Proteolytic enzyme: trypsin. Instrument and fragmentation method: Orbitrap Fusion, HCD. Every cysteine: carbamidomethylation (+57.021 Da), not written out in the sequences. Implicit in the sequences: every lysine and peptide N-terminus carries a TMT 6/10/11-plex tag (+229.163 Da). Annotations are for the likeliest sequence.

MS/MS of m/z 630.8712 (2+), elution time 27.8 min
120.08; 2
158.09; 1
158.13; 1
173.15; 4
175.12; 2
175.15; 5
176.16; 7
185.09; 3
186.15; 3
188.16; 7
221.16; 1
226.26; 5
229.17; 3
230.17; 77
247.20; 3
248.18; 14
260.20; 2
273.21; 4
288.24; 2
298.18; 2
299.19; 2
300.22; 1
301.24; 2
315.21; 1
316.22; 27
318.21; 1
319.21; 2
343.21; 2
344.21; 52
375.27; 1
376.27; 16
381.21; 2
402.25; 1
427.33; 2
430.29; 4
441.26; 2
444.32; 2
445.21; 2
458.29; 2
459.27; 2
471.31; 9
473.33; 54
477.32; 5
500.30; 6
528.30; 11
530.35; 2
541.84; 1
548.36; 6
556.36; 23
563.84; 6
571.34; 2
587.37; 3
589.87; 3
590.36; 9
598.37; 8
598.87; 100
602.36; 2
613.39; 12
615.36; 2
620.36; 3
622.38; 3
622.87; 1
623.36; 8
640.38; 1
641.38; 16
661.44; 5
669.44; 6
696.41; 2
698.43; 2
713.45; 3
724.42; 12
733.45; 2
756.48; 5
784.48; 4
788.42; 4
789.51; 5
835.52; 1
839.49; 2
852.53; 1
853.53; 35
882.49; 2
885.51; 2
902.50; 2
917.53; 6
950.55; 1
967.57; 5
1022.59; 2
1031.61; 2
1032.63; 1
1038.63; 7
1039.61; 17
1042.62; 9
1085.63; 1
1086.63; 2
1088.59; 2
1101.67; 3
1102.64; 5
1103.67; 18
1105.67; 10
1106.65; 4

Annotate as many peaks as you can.
376.27 = y1 +K, 473.33 = y2 +P, 620.36 = y3 +M[+15.9949], 733.45 = y4 +L, 917.53 = y6 +PS, 459.27 = y6++, 344.21 = b1 +N, 441.26 = b2 +P, 528.30 = b3 +S, 641.38 = b4 +L, 788.42 = b5 +M[+15.9949], 556.36 = y3-CH4SO, 669.44 = y4-CH4SO, 756.48 = y5-CH4SO, 853.53 = y6-CH4SO, 623.36 = b4-H2O, 724.42 = b5-CH4SO, 316.22 = a1, 500.30 = a3, 613.39 = a4, 598.87 = precursor-CH4SO++, 298.18 = internal-PSL, 445.21 = internal-PSLM[+15.9949], 230.17 = cleaved tag

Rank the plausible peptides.
NPSLM[+15.9949]PK
Posterior probability: 99%